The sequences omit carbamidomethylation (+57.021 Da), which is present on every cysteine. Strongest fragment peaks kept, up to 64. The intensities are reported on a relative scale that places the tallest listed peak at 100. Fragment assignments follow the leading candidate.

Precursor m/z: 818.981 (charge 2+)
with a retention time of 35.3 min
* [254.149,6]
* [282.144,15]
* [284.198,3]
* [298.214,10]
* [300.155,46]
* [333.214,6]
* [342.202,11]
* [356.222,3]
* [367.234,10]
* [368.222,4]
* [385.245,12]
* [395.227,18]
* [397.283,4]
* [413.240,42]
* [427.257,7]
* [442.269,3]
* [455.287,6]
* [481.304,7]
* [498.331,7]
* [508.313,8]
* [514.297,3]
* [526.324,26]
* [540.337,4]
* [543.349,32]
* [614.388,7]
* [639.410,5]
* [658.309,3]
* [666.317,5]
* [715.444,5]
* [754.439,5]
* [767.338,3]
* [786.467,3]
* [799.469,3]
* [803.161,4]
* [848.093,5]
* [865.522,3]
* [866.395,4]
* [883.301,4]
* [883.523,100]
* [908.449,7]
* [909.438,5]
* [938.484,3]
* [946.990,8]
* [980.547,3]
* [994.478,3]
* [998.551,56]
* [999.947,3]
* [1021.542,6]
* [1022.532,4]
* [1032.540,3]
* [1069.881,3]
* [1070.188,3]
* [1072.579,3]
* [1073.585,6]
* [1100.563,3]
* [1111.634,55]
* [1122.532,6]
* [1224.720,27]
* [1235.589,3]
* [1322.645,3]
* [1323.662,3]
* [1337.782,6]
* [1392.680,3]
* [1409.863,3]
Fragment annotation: 333.214 (y3 +SVK); 543.349 (y5 +PL); 614.388 (y6 +A); 715.444 (y7 +T); 786.467 (y8 +A); 883.523 (y9 +P); 442.269 (y9 2+); 998.551 (y10 +D); 1111.634 (y11 +L); 1224.720 (y12 +L); 300.155 (b3 +EVA); 413.240 (b4 +L); 526.324 (b5 +L); 639.410 (b6 +L); 754.439 (b7 +D); 865.522 (y9-H2O); 980.547 (y10-H2O); 282.144 (b3-H2O); 395.227 (b4-H2O); 508.313 (b5-H2O); 385.245 (a4); 498.331 (a5); 284.198 (int. VAL); 298.214 (int. ALL); 342.202 (int. LLD); 397.283 (int. VALL); 455.287 (int. LLLD)
Match: EVALLLDPATAPLSVK
Match confidence: high, 99%
Modified residues: none
Calculated mass: 1635.9447 Da
Explained intensity: 76%
Cleavages seen: 10 of 15
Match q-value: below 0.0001
Source protein: Aminopeptidase (MXAN_6822, Q1CXD4)
Species: Myxococcus xanthus
Precursor neutral mass: 1635.947 Da

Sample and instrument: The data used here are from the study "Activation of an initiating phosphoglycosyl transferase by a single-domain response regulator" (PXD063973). The sample under study is from Myxococcus xanthus DK 1622. The sample: strain: DK1622 background; material: cells. The digesting enzyme was trypsin. The peptide ions were fragmented by HCD; the mass spectrometer was Orbitrap Exploris 480.